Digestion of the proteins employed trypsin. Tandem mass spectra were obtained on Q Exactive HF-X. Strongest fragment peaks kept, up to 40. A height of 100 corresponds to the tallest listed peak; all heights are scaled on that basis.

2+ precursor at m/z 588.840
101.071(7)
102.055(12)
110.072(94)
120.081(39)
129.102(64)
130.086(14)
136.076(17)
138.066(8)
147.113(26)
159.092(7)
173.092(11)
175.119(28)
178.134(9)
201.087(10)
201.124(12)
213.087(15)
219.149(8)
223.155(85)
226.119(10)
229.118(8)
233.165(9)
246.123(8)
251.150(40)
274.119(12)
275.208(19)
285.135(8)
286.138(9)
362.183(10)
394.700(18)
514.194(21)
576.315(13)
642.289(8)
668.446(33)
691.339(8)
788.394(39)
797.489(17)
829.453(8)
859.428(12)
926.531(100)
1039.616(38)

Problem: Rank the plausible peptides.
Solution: HIEEPVALLR
P(correct): 99%

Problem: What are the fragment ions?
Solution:
m/z 926.531: y8
m/z 110.072: imm(H)
m/z 223.155: a2
m/z 251.150: b2
m/z 1039.616: y9
m/z 668.446: y6
m/z 175.119: y1
m/z 797.489: y7
m/z 102.055: imm(E)
m/z 362.183: b3-H2O

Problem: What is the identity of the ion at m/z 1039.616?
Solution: Assignment for m/z 1039.616: y9, i.e. the last 9 residues (IEEPVALLR), charge 1+.